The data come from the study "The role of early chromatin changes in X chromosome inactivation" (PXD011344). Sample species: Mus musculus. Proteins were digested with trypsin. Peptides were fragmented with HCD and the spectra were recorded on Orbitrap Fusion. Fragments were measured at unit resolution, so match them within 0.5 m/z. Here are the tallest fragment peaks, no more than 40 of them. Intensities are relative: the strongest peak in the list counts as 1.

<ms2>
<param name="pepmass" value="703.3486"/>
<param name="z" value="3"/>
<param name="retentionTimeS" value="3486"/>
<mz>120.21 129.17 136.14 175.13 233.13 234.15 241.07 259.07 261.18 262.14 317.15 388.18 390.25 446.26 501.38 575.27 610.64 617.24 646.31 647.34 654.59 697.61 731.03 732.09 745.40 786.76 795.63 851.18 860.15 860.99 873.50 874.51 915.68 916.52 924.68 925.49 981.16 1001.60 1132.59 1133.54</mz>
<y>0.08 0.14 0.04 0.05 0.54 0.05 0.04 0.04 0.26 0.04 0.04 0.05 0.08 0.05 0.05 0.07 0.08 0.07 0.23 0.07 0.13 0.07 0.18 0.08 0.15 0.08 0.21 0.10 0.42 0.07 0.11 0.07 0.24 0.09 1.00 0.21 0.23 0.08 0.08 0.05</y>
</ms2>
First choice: FLEEEAEKMKQVAEEAAR (confidence 99%)
PTMs: none
Theoretical neutral mass: 2107.0256 Da
Share of listed intensity explained: 80%
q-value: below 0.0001
Source protein: Plectin (Plec, Q9QXS1)
Residues: 2410-2427
Protein's organism: Mus musculus
Observed mass: 2107.024 Da
Order not shown by the fragments: A6-K8
Assigned peaks: immonium F at 120.21, y1 at 175.13, a2 at 233.13, b2 at 261.18, y3 at 317.15, b3 at 390.25, y4 at 446.26, y5 at 575.27, y6 at 646.31, y6+i at 647.34, y17(3+) at 654.59, precursor-H2O(3+) at 697.61, y13(2+) at 731.03, y7 at 745.40, y14(2+) at 795.63, y15-H2O(2+) at 851.18, y15(2+) at 860.15, y8 at 873.50, y8+i at 874.51, y16-H2O(2+) at 915.68, y16(2+) at 924.68, y17(2+) at 981.16, y9 at 1001.60, y10 at 1132.59, y10+i at 1133.54